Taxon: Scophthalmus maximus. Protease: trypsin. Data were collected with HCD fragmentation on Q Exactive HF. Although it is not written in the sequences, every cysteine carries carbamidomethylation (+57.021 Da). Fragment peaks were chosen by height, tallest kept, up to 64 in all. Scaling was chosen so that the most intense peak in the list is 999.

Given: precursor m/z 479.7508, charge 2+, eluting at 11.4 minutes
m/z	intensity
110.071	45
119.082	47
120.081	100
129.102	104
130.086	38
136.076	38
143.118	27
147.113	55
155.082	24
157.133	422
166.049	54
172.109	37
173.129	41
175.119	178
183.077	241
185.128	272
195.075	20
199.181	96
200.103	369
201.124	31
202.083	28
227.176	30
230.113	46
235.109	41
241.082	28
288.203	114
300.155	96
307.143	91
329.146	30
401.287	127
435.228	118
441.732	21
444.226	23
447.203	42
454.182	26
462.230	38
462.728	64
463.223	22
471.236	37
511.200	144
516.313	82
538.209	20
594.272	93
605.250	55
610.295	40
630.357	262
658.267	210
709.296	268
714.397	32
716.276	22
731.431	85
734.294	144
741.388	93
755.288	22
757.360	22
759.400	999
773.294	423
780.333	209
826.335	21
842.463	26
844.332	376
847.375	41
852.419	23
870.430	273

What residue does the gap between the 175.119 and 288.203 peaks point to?
Difference 113.084, in line with leucine or isoleucine (L/I) (residue mass 113.084).

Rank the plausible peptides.
AQENDILR
Assignment confidence: 0.99
Alternative assignments: n/a

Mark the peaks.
[(759.400, "y6"), (200.103, "b2"), (870.430, "y7-17"), (630.357, "y5"), (183.077, "b2-17"), (175.119, "y1"), (401.287, "y3"), (435.228, "y7-18^2"), (288.203, "y2"), (199.181, "internal-IL-28"), (741.388, "y6-18"), (516.313, "y4"), (471.236, "prec-17^2"), (172.109, "a2"), (227.176, "internal-IL"), (329.146, "b3")]
Likely interfering peptide: IADFGM(+15.99)CK, charge 2, m/z 479.21; its peaks: y1 147.113, b2 185.128, b3 300.155, y2 307.143, y3 454.182, y4 511.200, y5 658.267, y6 773.294, y7 844.332